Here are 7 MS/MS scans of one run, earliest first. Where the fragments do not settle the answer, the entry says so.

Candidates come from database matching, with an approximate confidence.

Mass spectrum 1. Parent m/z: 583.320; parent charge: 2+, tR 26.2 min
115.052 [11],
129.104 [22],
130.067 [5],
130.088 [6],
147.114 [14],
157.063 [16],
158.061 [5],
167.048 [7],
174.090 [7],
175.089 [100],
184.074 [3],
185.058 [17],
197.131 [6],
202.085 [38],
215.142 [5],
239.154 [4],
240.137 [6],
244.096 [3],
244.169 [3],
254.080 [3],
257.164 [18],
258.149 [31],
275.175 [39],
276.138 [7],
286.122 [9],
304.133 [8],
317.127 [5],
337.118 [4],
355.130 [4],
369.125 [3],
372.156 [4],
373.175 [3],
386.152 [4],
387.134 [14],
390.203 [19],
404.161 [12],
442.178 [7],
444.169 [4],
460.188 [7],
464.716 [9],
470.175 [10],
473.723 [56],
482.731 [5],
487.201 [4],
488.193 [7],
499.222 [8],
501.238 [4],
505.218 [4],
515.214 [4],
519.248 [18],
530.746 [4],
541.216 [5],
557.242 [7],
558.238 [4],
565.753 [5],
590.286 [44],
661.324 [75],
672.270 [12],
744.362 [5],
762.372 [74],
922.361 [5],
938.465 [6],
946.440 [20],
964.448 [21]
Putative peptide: KVTVMGSASTGK
Conf.: 0.50
Other contenders: none of these (confidence 0.50)
Fragment annotation:
115.052 [11] "none",
129.104 [22] "none",
130.067 [5] "none",
130.088 [6] "y1-NH3",
147.114 [14] "y1",
157.063 [16] "none",
158.061 [5] "none",
167.048 [7] "none",
174.090 [7] "none",
175.089 [100] "none",
184.074 [3] "none",
185.058 [17] "none",
197.131 [6] "none",
202.085 [38] "none",
215.142 [5] "none",
239.154 [4] "none",
240.137 [6] "none",
244.096 [3] "none",
244.169 [3] "none",
254.080 [3] "none",
257.164 [18] "none",
258.149 [31] "none",
275.175 [39] "none",
276.138 [7] "none",
286.122 [9] "none",
304.133 [8] "none",
317.127 [5] "none",
337.118 [4] "none",
355.130 [4] "none",
369.125 [3] "none",
372.156 [4] "none",
373.175 [3] "none",
386.152 [4] "none",
387.134 [14] "none",
390.203 [19] "none",
404.161 [12] "none",
442.178 [7] "none",
444.169 [4] "none",
460.188 [7] "none",
464.716 [9] "none",
470.175 [10] "none",
473.723 [56] "none",
482.731 [5] "none",
487.201 [4] "none",
488.193 [7] "none",
499.222 [8] "none",
501.238 [4] "none",
505.218 [4] "none",
515.214 [4] "none",
519.248 [18] "none",
530.746 [4] "none",
541.216 [5] "none",
557.242 [7] "none",
558.238 [4] "none",
565.753 [5] "none",
590.286 [44] "y7-NH3",
661.324 [75] "none",
672.270 [12] "none",
744.362 [5] "none",
762.372 [74] "none",
922.361 [5] "none",
938.465 [6] "y10",
946.440 [20] "none",
964.448 [21] "none"

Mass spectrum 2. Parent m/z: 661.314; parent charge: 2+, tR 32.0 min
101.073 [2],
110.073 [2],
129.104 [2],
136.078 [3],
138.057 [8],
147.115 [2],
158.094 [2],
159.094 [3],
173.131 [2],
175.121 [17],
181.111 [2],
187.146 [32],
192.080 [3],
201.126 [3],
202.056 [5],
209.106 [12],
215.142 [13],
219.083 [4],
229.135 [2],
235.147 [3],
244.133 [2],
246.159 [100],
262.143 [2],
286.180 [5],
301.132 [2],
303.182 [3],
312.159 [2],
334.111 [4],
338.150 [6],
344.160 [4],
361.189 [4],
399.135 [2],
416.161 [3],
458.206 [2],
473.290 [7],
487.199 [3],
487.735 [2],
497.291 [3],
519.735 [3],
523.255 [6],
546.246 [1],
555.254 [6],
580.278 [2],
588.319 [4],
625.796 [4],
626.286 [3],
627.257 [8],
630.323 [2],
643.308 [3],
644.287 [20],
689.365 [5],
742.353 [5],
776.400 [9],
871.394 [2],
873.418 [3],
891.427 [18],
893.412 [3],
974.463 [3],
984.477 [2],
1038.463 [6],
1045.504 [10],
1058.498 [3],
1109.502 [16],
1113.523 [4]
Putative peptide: AHEIEPYGYDK
Conf.: 0.90
Backbone bonds with an ion: 7 of 10
Fragment annotation:
101.073 [2] "none",
110.073 [2] "H immonium",
129.104 [2] "y1-H2O",
136.078 [3] "Y immonium",
138.057 [8] "none",
147.115 [2] "y1",
158.094 [2] "none",
159.094 [3] "none",
173.131 [2] "none",
175.121 [17] "none",
181.111 [2] "a2",
187.146 [32] "none",
192.080 [3] "none",
201.126 [3] "none",
202.056 [5] "none",
209.106 [12] "b2",
215.142 [13] "none",
219.083 [4] "none",
229.135 [2] "none",
235.147 [3] "none",
244.133 [2] "y2-H2O",
246.159 [100] "none",
262.143 [2] "y2",
286.180 [5] "none",
301.132 [2] "none",
303.182 [3] "none",
312.159 [2] "none",
334.111 [4] "none",
338.150 [6] "b3",
344.160 [4] "none",
361.189 [4] "none",
399.135 [2] "none",
416.161 [3] "none",
458.206 [2] "none",
473.290 [7] "none",
487.199 [3] "none",
487.735 [2] "none",
497.291 [3] "none",
519.735 [3] "none",
523.255 [6] "none",
546.246 [1] "none",
555.254 [6] "none",
580.278 [2] "b5",
588.319 [4] "none",
625.796 [4] "y10(2+)",
626.286 [3] "none",
627.257 [8] "none",
630.323 [2] "none",
643.308 [3] "none",
644.287 [20] "none",
689.365 [5] "none",
742.353 [5] "y6",
776.400 [9] "none",
871.394 [2] "y7",
873.418 [3] "none",
891.427 [18] "none",
893.412 [3] "none",
974.463 [3] "none",
984.477 [2] "y8",
1038.463 [6] "none",
1045.504 [10] "none",
1058.498 [3] "none",
1109.502 [16] "none",
1113.523 [4] "y9"

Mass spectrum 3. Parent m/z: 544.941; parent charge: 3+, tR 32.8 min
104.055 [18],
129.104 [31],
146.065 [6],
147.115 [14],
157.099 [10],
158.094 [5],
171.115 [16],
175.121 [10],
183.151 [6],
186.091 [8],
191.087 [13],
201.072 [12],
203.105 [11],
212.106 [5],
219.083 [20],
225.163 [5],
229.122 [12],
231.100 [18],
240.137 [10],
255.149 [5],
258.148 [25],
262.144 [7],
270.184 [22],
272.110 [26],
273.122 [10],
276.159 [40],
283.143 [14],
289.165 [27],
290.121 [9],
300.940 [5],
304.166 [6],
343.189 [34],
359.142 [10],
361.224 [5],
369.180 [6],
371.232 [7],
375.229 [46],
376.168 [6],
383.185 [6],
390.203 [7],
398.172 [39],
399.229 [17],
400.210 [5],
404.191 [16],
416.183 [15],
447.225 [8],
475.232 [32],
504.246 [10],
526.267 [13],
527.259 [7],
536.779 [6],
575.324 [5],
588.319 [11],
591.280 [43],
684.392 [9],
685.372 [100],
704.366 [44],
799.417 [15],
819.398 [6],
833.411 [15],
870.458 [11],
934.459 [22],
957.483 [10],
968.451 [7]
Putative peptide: KNNESQLDEDVVSR
Conf.: 0.90
Backbone bonds with an ion: 5 of 13
Fragment annotation:
104.055 [18] "none",
129.104 [31] "none",
146.065 [6] "none",
147.115 [14] "none",
157.099 [10] "none",
158.094 [5] "y1-NH3",
171.115 [16] "none",
175.121 [10] "y1",
183.151 [6] "none",
186.091 [8] "none",
191.087 [13] "none",
201.072 [12] "none",
203.105 [11] "none",
212.106 [5] "none",
219.083 [20] "none",
225.163 [5] "none",
229.122 [12] "none",
231.100 [18] "none",
240.137 [10] "none",
255.149 [5] "none",
258.148 [25] "none",
262.144 [7] "none",
270.184 [22] "none",
272.110 [26] "none",
273.122 [10] "none",
276.159 [40] "none",
283.143 [14] "none",
289.165 [27] "none",
290.121 [9] "none",
300.940 [5] "none",
304.166 [6] "none",
343.189 [34] "none",
359.142 [10] "none",
361.224 [5] "y3",
369.180 [6] "none",
371.232 [7] "none",
375.229 [46] "none",
376.168 [6] "none",
383.185 [6] "none",
390.203 [7] "none",
398.172 [39] "none",
399.229 [17] "none",
400.210 [5] "none",
404.191 [16] "none",
416.183 [15] "none",
447.225 [8] "none",
475.232 [32] "none",
504.246 [10] "none",
526.267 [13] "none",
527.259 [7] "none",
536.779 [6] "none",
575.324 [5] "y5",
588.319 [11] "none",
591.280 [43] "none",
684.392 [9] "none",
685.372 [100] "none",
704.366 [44] "y6",
799.417 [15] "none",
819.398 [6] "y7",
833.411 [15] "none",
870.458 [11] "none",
934.459 [22] "none",
957.483 [10] "none",
968.451 [7] "none"
Probably co-isolated: GVTELSAEER [z=2] - b2 157.099, b3 258.148, y2 304.166, y4 504.246, y5 591.280, y7 833.411, y8 934.459

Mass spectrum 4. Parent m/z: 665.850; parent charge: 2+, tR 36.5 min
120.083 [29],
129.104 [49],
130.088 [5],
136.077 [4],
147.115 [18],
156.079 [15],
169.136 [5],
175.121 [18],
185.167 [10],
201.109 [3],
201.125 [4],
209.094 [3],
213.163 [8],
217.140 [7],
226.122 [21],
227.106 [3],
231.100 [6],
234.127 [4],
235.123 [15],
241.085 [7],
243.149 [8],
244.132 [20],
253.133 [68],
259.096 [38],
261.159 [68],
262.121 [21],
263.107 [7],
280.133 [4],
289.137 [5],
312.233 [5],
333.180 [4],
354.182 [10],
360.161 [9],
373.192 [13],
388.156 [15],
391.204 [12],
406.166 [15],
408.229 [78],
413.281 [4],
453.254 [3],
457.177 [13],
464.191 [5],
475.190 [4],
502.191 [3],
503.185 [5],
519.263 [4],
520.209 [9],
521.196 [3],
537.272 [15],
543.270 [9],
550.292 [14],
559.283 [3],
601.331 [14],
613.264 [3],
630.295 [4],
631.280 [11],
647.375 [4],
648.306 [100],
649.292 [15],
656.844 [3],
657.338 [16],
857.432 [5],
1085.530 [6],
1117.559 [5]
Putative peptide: RYVESLSSYAR
Conf.: 0.60
Other contenders: none of these (confidence 0.40)
Fragment annotation:
120.083 [29] "none",
129.104 [49] "none",
130.088 [5] "none",
136.077 [4] "Y immonium",
147.115 [18] "none",
156.079 [15] "none",
169.136 [5] "none",
175.121 [18] "y1",
185.167 [10] "none",
201.109 [3] "none",
201.125 [4] "none",
209.094 [3] "none",
213.163 [8] "none",
217.140 [7] "none",
226.122 [21] "none",
227.106 [3] "none",
231.100 [6] "none",
234.127 [4] "none",
235.123 [15] "none",
241.085 [7] "none",
243.149 [8] "none",
244.132 [20] "none",
253.133 [68] "none",
259.096 [38] "none",
261.159 [68] "none",
262.121 [21] "none",
263.107 [7] "none",
280.133 [4] "none",
289.137 [5] "none",
312.233 [5] "none",
333.180 [4] "none",
354.182 [10] "none",
360.161 [9] "none",
373.192 [13] "none",
388.156 [15] "none",
391.204 [12] "none",
406.166 [15] "none",
408.229 [78] "none",
413.281 [4] "none",
453.254 [3] "none",
457.177 [13] "none",
464.191 [5] "none",
475.190 [4] "none",
502.191 [3] "none",
503.185 [5] "none",
519.263 [4] "none",
520.209 [9] "none",
521.196 [3] "none",
537.272 [15] "none",
543.270 [9] "b9(2+)",
550.292 [14] "none",
559.283 [3] "none",
601.331 [14] "none",
613.264 [3] "none",
630.295 [4] "none",
631.280 [11] "none",
647.375 [4] "none",
648.306 [100] "none",
649.292 [15] "none",
656.844 [3] "precursor-H2O(2+)",
657.338 [16] "precursor-NH3(2+)",
857.432 [5] "none",
1085.530 [6] "b9",
1117.559 [5] "none"

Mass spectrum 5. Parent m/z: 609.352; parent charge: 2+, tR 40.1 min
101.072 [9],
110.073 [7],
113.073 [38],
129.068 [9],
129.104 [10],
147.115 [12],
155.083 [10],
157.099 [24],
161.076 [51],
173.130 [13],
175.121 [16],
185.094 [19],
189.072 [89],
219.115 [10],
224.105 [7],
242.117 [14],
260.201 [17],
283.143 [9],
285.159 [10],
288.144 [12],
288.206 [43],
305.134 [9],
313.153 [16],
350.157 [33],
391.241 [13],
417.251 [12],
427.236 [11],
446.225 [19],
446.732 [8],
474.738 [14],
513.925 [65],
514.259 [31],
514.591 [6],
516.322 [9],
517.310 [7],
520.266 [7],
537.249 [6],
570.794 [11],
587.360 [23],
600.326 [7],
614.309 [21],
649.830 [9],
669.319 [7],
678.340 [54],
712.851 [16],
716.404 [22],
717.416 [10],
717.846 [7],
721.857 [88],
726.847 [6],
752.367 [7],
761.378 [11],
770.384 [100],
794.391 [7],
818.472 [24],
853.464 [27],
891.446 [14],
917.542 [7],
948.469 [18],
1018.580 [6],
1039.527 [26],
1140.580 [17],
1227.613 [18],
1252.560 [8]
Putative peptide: GAATVTTVALADK
Conf.: 0.90
Backbone bonds with an ion: 5 of 12
Fragment annotation:
101.072 [9] "a2",
110.073 [7] "none",
113.073 [38] "none",
129.068 [9] "b2",
129.104 [10] "y1-H2O",
147.115 [12] "y1",
155.083 [10] "none",
157.099 [24] "none",
161.076 [51] "none",
173.130 [13] "none",
175.121 [16] "none",
185.094 [19] "none",
189.072 [89] "none",
219.115 [10] "none",
224.105 [7] "none",
242.117 [14] "none",
260.201 [17] "none",
283.143 [9] "b4-H2O",
285.159 [10] "none",
288.144 [12] "none",
288.206 [43] "none",
305.134 [9] "none",
313.153 [16] "none",
350.157 [33] "none",
391.241 [13] "none",
417.251 [12] "none",
427.236 [11] "none",
446.225 [19] "none",
446.732 [8] "none",
474.738 [14] "none",
513.925 [65] "none",
514.259 [31] "none",
514.591 [6] "none",
516.322 [9] "none",
517.310 [7] "y5",
520.266 [7] "none",
537.249 [6] "none",
570.794 [11] "none",
587.360 [23] "none",
600.326 [7] "none",
614.309 [21] "none",
649.830 [9] "none",
669.319 [7] "none",
678.340 [54] "none",
712.851 [16] "none",
716.404 [22] "none",
717.416 [10] "none",
717.846 [7] "none",
721.857 [88] "none",
726.847 [6] "none",
752.367 [7] "none",
761.378 [11] "none",
770.384 [100] "none",
794.391 [7] "none",
818.472 [24] "y8",
853.464 [27] "none",
891.446 [14] "none",
917.542 [7] "y9",
948.469 [18] "none",
1018.580 [6] "none",
1039.527 [26] "none",
1140.580 [17] "none",
1227.613 [18] "none",
1252.560 [8] "none"
Probably co-isolated: GMVPSGASTGEHEAVELR [z=3] - y1 175.121, b2 189.072, y2 288.206, y3 417.251, y4 516.322, y5 587.360, y6 716.404, y7 853.464, y9 1039.527, y10 1140.580, y11 1227.613

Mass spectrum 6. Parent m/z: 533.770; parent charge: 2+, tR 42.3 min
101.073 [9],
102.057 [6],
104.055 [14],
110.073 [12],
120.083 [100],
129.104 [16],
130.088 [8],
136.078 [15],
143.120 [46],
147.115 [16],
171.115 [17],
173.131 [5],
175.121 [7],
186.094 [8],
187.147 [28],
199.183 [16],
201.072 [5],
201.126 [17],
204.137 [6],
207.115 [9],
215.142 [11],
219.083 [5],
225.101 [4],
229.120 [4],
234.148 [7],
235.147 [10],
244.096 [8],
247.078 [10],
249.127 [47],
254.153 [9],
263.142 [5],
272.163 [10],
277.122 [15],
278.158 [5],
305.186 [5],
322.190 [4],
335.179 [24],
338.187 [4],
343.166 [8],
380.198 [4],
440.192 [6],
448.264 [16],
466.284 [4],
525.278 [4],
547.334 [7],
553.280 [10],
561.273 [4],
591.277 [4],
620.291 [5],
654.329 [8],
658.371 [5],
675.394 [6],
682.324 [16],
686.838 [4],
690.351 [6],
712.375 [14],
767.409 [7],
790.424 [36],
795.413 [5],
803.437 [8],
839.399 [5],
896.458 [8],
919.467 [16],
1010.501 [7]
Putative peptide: FEDQVIGMK
Conf.: 0.90
Backbone bonds with an ion: 8 of 8
Fragment annotation:
101.073 [9] "Q immonium",
102.057 [6] "E immonium",
104.055 [14] "M immonium",
110.073 [12] "none",
120.083 [100] "F immonium",
129.104 [16] "y1-H2O",
130.088 [8] "y1-NH3",
136.078 [15] "none",
143.120 [46] "int IG-CO",
147.115 [16] "y1",
171.115 [17] "int IG",
173.131 [5] "none",
175.121 [7] "none",
186.094 [8] "none",
187.147 [28] "none",
199.183 [16] "none",
201.072 [5] "none",
201.126 [17] "none",
204.137 [6] "none",
207.115 [9] "none",
215.142 [11] "none",
219.083 [5] "none",
225.101 [4] "none",
229.120 [4] "none",
234.148 [7] "none",
235.147 [10] "none",
244.096 [8] "int DQ",
247.078 [10] "none",
249.127 [47] "a2",
254.153 [9] "none",
263.142 [5] "none",
272.163 [10] "none",
277.122 [15] "b2",
278.158 [5] "y2",
305.186 [5] "none",
322.190 [4] "none",
335.179 [24] "y3",
338.187 [4] "none",
343.166 [8] "int DQV",
380.198 [4] "none",
440.192 [6] "none",
448.264 [16] "y4",
466.284 [4] "none",
525.278 [4] "none",
547.334 [7] "y5",
553.280 [10] "none",
561.273 [4] "none",
591.277 [4] "none",
620.291 [5] "none",
654.329 [8] "none",
658.371 [5] "y6-NH3",
675.394 [6] "y6",
682.324 [16] "none",
686.838 [4] "none",
690.351 [6] "none",
712.375 [14] "none",
767.409 [7] "none",
790.424 [36] "y7",
795.413 [5] "none",
803.437 [8] "none",
839.399 [5] "none",
896.458 [8] "none",
919.467 [16] "y8",
1010.501 [7] "none"

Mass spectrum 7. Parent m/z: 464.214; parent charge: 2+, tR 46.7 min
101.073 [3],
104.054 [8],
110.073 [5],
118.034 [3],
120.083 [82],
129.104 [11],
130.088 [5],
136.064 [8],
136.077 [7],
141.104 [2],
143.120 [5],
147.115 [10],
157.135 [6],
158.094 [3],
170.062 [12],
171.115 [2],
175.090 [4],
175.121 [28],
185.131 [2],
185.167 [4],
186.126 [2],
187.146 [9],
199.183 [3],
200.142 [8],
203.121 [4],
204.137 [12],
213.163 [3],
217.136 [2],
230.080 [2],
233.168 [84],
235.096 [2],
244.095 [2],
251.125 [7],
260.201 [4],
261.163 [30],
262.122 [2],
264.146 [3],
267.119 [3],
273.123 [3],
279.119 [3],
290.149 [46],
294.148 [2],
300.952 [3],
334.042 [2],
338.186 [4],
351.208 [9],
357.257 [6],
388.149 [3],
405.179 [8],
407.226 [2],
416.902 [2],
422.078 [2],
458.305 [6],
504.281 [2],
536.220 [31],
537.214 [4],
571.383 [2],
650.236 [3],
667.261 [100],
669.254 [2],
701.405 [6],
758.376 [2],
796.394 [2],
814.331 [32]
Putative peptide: LFMMDDR
Conf.: 0.99
Backbone bonds with an ion: 6 of 6
Fragment annotation:
101.073 [3] "none",
104.054 [8] "M immonium",
110.073 [5] "none",
118.034 [3] "none",
120.083 [82] "F immonium",
129.104 [11] "none",
130.088 [5] "none",
136.064 [8] "none",
136.077 [7] "none",
141.104 [2] "none",
143.120 [5] "none",
147.115 [10] "none",
157.135 [6] "none",
158.094 [3] "y1-NH3",
170.062 [12] "none",
171.115 [2] "none",
175.090 [4] "none",
175.121 [28] "y1",
185.131 [2] "none",
185.167 [4] "none",
186.126 [2] "none",
187.146 [9] "none",
199.183 [3] "none",
200.142 [8] "none",
203.121 [4] "none",
204.137 [12] "none",
213.163 [3] "none",
217.136 [2] "none",
230.080 [2] "none",
233.168 [84] "a2",
235.096 [2] "none",
244.095 [2] "none",
251.125 [7] "int FM-CO",
260.201 [4] "none",
261.163 [30] "b2",
262.122 [2] "none",
264.146 [3] "none",
267.119 [3] "none",
273.123 [3] "y2-NH3",
279.119 [3] "int FM",
290.149 [46] "y2",
294.148 [2] "none",
300.952 [3] "none",
334.042 [2] "none",
338.186 [4] "none",
351.208 [9] "none",
357.257 [6] "none",
388.149 [3] "y3-NH3",
405.179 [8] "y3",
407.226 [2] "none",
416.902 [2] "none",
422.078 [2] "none",
458.305 [6] "none",
504.281 [2] "none",
536.220 [31] "y4",
537.214 [4] "none",
571.383 [2] "none",
650.236 [3] "y5-NH3",
667.261 [100] "y5",
669.254 [2] "none",
701.405 [6] "none",
758.376 [2] "none",
796.394 [2] "none",
814.331 [32] "y6"

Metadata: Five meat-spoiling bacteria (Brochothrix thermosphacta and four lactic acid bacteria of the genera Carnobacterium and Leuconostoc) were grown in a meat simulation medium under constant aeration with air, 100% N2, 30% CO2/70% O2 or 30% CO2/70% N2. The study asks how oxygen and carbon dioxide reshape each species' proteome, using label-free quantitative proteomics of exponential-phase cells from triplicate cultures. Sample conditions: material: bacterial cells; medium: meat simulation medium; time: exponential growth phase. The proteins had been digested by trypsin. Instrument = Q Exactive HF-X; fragmentation = HCD.